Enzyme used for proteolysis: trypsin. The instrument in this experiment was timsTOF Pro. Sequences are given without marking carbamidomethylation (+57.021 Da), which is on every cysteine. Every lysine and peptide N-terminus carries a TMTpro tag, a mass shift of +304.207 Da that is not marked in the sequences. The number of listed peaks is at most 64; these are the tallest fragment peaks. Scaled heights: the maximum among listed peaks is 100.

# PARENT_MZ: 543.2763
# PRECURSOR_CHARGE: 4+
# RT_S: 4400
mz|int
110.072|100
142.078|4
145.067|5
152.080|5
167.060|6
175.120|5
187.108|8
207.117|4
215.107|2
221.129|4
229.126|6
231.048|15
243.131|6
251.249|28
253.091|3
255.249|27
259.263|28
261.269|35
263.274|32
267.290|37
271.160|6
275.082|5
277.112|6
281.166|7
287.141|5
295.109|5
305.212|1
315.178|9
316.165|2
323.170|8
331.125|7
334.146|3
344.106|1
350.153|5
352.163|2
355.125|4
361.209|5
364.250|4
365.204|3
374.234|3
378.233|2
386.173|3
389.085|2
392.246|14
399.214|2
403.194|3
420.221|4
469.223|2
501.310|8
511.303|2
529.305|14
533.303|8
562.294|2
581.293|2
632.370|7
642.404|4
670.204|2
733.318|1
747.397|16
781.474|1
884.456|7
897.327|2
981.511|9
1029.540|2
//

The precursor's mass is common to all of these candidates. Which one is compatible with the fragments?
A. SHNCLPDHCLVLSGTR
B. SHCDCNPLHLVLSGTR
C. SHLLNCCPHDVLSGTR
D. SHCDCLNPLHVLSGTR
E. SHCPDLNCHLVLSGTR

Selected: C, SHLLNCCPHDVLSGTR.

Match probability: 99%
Ion assignments:
110.07	immonium H
175.12	y1+
305.21	whole tag
315.18	y3-H2O+
316.17	y3-NH3+
352.16	int. HDV
364.25	a1+
392.25	b1+
403.19	y4-NH3+
420.22	y4+
501.31	a2+
529.31	b2+
533.30	y5+
562.29	int. PHDVL
632.37	y6+
747.40	y7+
884.46	y8+
981.51	y9+
1029.54	b6+